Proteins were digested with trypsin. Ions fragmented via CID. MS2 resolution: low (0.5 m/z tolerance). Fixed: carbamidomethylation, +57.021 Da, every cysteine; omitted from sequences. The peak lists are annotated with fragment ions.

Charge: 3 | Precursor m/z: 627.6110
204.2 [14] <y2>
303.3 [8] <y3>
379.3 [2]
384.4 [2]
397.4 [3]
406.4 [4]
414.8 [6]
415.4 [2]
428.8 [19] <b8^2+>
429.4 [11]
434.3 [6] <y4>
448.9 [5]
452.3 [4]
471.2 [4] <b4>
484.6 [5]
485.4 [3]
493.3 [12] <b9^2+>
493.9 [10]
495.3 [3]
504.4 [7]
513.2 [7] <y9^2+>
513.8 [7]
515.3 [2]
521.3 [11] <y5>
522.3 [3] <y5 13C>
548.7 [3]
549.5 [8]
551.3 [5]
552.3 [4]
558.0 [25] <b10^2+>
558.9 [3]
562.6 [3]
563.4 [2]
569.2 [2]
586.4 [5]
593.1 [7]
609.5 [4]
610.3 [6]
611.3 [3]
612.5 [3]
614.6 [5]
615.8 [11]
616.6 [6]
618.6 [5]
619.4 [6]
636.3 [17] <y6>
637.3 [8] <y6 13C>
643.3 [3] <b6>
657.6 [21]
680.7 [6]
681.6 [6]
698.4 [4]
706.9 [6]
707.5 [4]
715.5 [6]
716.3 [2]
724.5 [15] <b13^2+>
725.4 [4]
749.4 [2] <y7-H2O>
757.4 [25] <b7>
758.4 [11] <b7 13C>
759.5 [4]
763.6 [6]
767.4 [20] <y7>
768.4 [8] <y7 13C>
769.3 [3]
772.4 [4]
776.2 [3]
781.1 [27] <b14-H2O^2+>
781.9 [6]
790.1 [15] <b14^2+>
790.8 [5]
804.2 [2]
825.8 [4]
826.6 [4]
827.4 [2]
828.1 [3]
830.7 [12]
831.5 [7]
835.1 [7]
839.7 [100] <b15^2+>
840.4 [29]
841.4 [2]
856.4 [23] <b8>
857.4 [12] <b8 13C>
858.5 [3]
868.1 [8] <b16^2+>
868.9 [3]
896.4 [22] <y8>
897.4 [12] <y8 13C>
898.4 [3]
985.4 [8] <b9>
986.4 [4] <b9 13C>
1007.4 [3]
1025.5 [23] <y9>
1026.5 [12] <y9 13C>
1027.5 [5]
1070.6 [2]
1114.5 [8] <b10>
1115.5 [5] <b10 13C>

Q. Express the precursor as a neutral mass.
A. 1879.811 Da, where the mass equals 3 times (m/z − 1.00728).

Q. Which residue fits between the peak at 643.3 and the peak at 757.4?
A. The separation is 114.1, consistent with asparagine (N) at residue mass 114.0.

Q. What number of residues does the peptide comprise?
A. 17 residues long.

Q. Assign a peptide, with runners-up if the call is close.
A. HGLYGDNVEEMDSMVGK (confidence 99%)

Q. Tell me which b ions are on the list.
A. b4, b6, b7, b8, b9, b10, b13, b14, b15 and b16.

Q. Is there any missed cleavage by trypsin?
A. There are none.

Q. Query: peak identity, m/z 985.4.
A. The ion b9 accounts for m/z 985.4: the first 9 residues (HGLYGDNVE), charge 1+.